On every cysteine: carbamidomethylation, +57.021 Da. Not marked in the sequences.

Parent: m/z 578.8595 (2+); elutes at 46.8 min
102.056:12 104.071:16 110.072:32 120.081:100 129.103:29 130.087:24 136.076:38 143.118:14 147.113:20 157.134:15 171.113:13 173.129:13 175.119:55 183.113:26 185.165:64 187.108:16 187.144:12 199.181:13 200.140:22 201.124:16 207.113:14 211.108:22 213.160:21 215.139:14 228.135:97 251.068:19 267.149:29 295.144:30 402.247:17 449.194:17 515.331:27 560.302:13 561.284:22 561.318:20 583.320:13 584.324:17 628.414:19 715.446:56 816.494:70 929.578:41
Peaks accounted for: y1 = 175.119, y3 = 402.247, y4 = 515.331, y5 = 628.414, y6 = 715.446, y7 = 816.494, y8 = 929.578, b2 = 228.135, b2-NH3 = 211.108, a2 = 200.140
Proposed sequence: LNLTSILVQR
ID confidence: very high
Elemental formula: C51H93N15O15
Intensity explained: 38%
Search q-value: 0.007
From protein: Cytochrome c oxidase subunit 2 (COX2, P00413)
Position in protein: 207-216
Taxon: Triticum aestivum
Order taken from the database: L1-N2, V8-Q9

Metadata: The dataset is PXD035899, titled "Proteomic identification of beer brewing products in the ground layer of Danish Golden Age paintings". Enzyme: trypsin. Which instrument and fragmentation? Q Exactive HF and HCD.